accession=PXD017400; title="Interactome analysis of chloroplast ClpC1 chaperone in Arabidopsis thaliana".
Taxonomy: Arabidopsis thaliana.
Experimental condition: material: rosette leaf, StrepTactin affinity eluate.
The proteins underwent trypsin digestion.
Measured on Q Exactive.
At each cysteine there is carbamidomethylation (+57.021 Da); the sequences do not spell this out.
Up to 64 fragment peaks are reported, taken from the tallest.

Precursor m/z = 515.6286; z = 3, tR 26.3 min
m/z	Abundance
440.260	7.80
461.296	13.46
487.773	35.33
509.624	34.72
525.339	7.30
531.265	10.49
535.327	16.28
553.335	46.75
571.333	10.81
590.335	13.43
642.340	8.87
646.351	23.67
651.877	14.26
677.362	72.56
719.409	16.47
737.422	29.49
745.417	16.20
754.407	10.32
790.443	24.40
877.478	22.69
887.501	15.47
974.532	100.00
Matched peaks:
m/z 461.296: y3 +KWK
m/z 590.335: y4 +E
m/z 677.362: y5 +S
m/z 790.443: y6 +L
m/z 877.478: y7 +S
m/z 974.532: y8 +P
m/z 487.773: y8 2+
m/z 651.877: y11 2+ +SKI
m/z 553.335: b5-H2O
m/z 737.422: b7-H2O
m/z 509.624: precursor-H2O 3+
Proposed peptide: EISKIPSLSEKWK (prob. 99%)
PTMs: none
Precursor error: +1.9 ppm
Matched intensity: 74%
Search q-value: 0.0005
Protein match: Small ribosomal subunit protein uS14c (rps14, P56804)
Precursor neutral mass: 1543.864 Da